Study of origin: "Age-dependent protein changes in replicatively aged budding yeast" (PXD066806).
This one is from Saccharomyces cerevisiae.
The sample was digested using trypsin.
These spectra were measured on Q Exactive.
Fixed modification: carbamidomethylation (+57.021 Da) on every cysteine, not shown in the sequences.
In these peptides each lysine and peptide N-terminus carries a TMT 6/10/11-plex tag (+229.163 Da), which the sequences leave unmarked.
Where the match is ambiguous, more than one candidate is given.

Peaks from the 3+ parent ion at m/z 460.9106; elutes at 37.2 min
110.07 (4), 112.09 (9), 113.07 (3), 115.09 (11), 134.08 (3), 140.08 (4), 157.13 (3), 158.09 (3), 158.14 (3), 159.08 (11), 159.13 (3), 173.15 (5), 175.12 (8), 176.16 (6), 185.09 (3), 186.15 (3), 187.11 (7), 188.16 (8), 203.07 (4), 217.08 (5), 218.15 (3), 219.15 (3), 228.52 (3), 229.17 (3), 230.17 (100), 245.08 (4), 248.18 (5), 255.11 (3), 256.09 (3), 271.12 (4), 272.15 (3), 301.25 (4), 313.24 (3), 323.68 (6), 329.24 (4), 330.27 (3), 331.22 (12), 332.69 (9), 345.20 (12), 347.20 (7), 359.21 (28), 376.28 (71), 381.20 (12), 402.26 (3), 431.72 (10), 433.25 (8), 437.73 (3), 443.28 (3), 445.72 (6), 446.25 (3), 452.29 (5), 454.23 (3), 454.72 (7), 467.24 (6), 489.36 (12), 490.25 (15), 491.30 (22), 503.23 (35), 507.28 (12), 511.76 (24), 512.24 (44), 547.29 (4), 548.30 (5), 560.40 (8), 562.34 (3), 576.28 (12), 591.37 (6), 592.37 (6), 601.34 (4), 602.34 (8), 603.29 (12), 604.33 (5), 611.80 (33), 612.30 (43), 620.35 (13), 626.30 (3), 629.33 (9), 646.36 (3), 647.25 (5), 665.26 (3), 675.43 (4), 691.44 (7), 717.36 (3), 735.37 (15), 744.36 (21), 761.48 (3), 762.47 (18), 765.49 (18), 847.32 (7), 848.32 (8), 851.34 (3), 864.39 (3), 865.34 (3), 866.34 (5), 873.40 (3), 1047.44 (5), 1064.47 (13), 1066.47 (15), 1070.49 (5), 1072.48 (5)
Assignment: EMRDEDK, probability 99%
Modified residues: only the fixed ones; Molecular formula: C51[13C]8H99N13[15N]2O20S; Theoretical neutral mass: 1379.7121 Da; Mass error: -1.5 ppm; Backbone bonds with an ion: 6 of 6; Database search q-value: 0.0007; Organism: Saccharomyces cerevisiae; Neutral mass: 1379.710 Da; Residues the ladder does not order: none
Fragment ions: 112.09 imm R-NH3, 230.17 intact tag, 323.68 b3 2+, 331.22 a1, 359.21 b1, 376.28 y1, 381.20 b4 2+, 437.73 y5-NH3 2+, 445.72 b5 2+, 490.25 b2, 491.30 y2, 503.23 b6 2+, 511.76 y6 2+, 602.34 y3-H2O, 620.35 y3, 629.33 b3-NH3, 646.36 b3, 717.36 y4-H2O, 735.37 y4, 744.36 b4-NH3, 873.40 b5-NH3